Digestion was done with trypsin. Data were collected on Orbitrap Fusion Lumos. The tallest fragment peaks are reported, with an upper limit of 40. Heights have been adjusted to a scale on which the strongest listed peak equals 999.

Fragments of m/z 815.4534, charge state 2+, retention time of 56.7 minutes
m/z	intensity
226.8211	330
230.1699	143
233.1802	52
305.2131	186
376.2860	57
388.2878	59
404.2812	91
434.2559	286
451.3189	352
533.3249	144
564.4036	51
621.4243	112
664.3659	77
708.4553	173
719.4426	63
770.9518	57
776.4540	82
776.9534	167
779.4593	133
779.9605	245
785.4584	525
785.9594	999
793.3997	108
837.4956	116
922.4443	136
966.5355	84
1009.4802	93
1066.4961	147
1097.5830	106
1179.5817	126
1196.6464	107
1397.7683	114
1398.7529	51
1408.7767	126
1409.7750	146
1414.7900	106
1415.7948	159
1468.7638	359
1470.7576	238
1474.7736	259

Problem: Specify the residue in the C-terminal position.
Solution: K = lysine.

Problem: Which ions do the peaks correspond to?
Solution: 451.3189 y1 | 564.4036 y2 | 621.4243 y3 | 708.4553 y4 | 837.4956 y5 | 966.5355 y6 | 1097.5830 y7 | 1196.6464 y8 | 434.2559 b1 | 533.3249 b2 | 664.3659 b3 | 793.3997 b4 | 922.4443 b5 | 1009.4802 b6 | 1066.4961 b7 | 1179.5817 b8 | 305.2131 tag ion

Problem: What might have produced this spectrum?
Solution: [+304.2071]-EVMEESGIK[+304.2071]
Probability correct: 0.99